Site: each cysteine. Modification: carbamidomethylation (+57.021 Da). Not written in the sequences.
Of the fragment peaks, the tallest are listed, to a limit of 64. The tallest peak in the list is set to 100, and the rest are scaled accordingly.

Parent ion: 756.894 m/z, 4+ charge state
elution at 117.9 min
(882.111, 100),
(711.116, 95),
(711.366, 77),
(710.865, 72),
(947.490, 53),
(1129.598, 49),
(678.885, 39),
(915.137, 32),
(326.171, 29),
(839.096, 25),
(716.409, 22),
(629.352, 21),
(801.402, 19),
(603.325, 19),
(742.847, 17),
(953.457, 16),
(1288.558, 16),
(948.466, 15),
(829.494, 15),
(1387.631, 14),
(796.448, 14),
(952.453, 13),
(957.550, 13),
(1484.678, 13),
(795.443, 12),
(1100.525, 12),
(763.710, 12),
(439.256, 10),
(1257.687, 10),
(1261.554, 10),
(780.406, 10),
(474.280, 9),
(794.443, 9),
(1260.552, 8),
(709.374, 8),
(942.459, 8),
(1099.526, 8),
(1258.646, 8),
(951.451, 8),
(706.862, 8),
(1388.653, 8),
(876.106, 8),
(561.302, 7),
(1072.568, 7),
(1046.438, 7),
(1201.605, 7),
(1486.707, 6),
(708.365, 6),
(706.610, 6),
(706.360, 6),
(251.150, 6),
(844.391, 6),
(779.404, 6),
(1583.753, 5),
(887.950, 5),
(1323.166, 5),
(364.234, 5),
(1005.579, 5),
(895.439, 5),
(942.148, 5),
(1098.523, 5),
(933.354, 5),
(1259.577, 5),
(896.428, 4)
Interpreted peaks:
y3 474.28
y4 603.33
y5 716.41
y6 829.49
y7 957.55
y8 1072.57
y9 1129.60
y10 1257.69
y10(2+) 629.35
y11(2+) 678.89
y15(2+) 887.95
y19(3+) 763.71
y20(2+) 1201.61
y20(3+) 801.40
y21(3+) 839.10
y22(3+) 882.11
y23(3+) 915.14
y24(3+) 947.49
y24(4+) 710.87
int PVE 326.17
int LPVE 439.26
y24(4+) 13C 711.12
y24(4+) 13C2 711.37
Ranking:
1. ALPVEILNERDESSDVKGDQLIEWLR (confidence 0.99)
Modified residues: none
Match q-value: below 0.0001
Species: Nematostella vectensis
Order not shown by the fragments: A1-L2, N8-D11, E12-D15, W24-R26

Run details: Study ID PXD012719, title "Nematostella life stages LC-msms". Origin (species): Nematostella vectensis. The digest was prepared with trypsin. Tandem mass spectra were obtained on Q Exactive by means of HCD fragmentation.